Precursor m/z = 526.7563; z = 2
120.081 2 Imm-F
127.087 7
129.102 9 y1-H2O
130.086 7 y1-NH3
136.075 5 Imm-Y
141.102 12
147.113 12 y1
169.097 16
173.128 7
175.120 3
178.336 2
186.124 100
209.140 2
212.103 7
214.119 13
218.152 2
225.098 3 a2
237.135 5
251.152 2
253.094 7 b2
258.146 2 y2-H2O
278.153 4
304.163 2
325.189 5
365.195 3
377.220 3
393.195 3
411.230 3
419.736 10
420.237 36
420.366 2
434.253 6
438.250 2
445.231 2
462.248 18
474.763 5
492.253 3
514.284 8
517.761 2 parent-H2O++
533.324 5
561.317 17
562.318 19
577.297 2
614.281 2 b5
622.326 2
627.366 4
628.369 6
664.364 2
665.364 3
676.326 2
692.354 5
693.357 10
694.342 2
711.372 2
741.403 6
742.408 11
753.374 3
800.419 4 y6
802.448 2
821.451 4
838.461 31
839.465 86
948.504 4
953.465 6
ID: DHTFLYEK
Conf.: good
Modifications: none
Formula: C49H69N11O15
Error: +0.6 ppm
Intensity explained: 9%
Backbone bonds with an ion: 3 of 7
Source protein: Ergosterol biosynthetic protein 28 homolog (Erg28, Q9ERY9)
Location: 29-36
Species: Mus musculus
Stretches of unproven order: D1-H2, T3-L5, Y6-E7
Likely co-fragmented peptide: NVPNLHVMK/2 at m/z 526.29, with b2 214.119, y2 278.153, y3 377.220, y4 514.284, y5 627.366, y6 741.403, y7 838.461

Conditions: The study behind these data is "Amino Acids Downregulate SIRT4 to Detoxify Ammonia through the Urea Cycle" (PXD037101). The sample derives from Mus musculus. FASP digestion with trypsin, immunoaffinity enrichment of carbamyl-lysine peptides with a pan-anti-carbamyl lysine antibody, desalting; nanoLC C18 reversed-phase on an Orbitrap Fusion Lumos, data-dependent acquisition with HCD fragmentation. The sample: material: liver; extract: carbamyl-lysine peptide immunoenrichment. Digestion was done with trypsin. Spectra were acquired by HCD fragmentation; the instrument was Orbitrap Fusion Lumos.